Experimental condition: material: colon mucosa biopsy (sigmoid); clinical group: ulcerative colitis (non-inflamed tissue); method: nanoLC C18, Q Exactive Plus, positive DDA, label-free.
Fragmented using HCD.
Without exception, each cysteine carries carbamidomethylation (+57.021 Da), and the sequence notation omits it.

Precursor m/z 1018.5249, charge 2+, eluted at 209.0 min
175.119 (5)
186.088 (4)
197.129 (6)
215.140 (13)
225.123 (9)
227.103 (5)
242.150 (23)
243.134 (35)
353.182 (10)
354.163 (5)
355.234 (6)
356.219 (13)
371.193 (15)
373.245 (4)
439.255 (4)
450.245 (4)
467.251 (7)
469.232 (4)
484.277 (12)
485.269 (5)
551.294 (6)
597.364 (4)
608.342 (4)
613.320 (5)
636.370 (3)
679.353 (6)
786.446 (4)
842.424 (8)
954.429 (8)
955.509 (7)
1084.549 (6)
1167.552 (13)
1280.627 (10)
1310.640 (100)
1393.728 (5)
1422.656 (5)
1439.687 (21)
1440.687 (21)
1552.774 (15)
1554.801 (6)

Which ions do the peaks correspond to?
1310.640 [y10], 243.134 [b2], 242.150 [internal-LQ], 1440.687 [y11+i], 1439.687 [y11], 371.193 [internal-ELQ], 1552.774 [y12], 356.219 [b3], 215.140 [a2], 484.277 [b4], 353.182 [internal-ELQ-H2O], 225.123 [b2-H2O], 842.424 [y6], 955.509 [y7], 467.251 [b4-NH3], 551.294 [y4], 1084.549 [y8], 679.353 [y5], 355.234 [internal-LQL], 175.119 [y1], 1422.656 [y11-NH3], 227.103 [internal-EP], 450.245 [y3], 469.232 [internal-LEPE], 597.364 [b5]

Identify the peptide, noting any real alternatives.
LELQLEPEELYQTFQR
Posterior probability: 99%

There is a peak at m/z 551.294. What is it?
Ion y4 is the peak at m/z 551.294: the last 4 residues (TFQR), charge 1+.